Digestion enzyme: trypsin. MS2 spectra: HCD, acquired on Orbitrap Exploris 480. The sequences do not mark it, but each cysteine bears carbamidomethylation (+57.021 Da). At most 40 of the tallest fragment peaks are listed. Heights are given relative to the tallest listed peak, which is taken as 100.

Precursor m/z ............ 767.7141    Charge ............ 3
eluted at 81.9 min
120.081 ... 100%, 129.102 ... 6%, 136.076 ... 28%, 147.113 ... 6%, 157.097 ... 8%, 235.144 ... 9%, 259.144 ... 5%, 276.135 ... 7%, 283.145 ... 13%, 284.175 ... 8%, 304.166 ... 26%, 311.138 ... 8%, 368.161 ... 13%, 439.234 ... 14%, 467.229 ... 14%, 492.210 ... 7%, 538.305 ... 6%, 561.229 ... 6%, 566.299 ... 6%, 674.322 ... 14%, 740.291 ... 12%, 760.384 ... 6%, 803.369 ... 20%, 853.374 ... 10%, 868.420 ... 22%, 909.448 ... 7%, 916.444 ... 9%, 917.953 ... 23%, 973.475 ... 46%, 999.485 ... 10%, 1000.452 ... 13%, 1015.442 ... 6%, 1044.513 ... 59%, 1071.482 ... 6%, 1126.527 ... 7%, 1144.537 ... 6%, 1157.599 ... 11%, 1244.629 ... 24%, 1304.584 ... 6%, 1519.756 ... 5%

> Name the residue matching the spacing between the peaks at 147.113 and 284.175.
The observed gap, 137.062, agrees with the residue mass of histidine (H), 137.059.

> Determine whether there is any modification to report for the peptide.
Yes: deamidation on N6.

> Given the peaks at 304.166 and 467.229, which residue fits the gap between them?
Between the peaks lies a gap of 163.063, matching tyrosine (Y), for which the residue mass is 163.063.

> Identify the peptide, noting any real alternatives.
VGFYVN(deam)TFQSIAGLEENFHK
Match probability: 95%

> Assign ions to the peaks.
* 120.081 = imm. F
* 129.102 = a2
* 136.076 = imm. Y
* 147.113 = y1
* 157.097 = b2
* 276.135 = internal FQ
* 283.145 = internal FY-CO
* 284.175 = y2
* 304.166 = b3
* 311.138 = internal FY
* 368.161 = internal GFY
* 439.234 = a4
* 467.229 = b4
* 492.210 = internal N(deam)TFQ
* 538.305 = a5
* 566.299 = b5
* 674.322 = y5
* 760.384 = y13 2+
* 803.369 = y6
* 868.420 = y15 2+
* 909.448 = y16-NH3 2+
* 917.953 = y16 2+
* 973.475 = y8
* 999.485 = y17 2+
* 1044.513 = y9
* 1126.527 = b10-H2O
* 1144.537 = b10
* 1157.599 = y10
* 1244.629 = y11
* 1519.756 = y13

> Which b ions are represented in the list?
b2, b3, b4, b5 and b10.

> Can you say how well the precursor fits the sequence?
Compared with the calculated m/z (767.7111), the error amounts to +4.0 ppm.